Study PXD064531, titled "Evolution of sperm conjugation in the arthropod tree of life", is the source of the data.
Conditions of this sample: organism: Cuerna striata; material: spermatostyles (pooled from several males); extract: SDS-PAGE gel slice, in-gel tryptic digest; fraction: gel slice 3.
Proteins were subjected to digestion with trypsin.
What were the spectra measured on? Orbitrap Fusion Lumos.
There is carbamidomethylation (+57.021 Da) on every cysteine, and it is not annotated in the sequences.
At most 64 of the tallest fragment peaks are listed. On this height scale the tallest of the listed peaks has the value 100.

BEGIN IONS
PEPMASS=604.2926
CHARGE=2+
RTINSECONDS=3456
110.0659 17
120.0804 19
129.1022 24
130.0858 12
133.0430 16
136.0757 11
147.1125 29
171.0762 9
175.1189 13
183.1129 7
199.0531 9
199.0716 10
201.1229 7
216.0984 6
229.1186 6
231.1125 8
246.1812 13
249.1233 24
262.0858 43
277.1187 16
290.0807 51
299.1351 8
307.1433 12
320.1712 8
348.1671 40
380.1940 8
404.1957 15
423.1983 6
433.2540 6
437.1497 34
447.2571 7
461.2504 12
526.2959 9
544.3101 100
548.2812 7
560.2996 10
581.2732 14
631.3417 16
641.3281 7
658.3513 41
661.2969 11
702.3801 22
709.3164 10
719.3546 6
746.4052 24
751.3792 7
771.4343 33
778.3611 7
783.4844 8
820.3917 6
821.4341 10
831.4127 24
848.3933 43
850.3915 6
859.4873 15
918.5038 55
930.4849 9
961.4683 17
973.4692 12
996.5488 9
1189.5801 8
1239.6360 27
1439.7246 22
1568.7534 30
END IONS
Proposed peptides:
* CEFLNPGGSVK, 0.99
Modified residues: only the fixed ones; Molecular formula: C52H82N14O17S; Calculated monoisotopic mass: 1206.5703 Da; Explained intensity: 44%; Source protein: Cystathionine beta-synthase (g.19533, A0A1B6FHA0); Protein positions: 81-91
Explained peaks: F immonium 120.0804 | y1-H2O 129.1022 | y1-NH3 130.0858 | a1 133.0430 | y1 147.1125 | y2 246.1812 | a2 262.0858 | b2 290.0807 | int PGGS 299.1351 | b3 437.1497 | y5 447.2571 | y6-H2O 526.2959 | y6 544.3101 | y7-NH3 641.3281 | y7 658.3513 | y8 771.4343 | y9 918.5038
Likely interfering peptide: EFVEAAGDQLK, 2+, precursor 603.80. Ions: b2 277.1187 | y5 560.2996 | y6 631.3417 | y7 702.3801 | y9 930.4849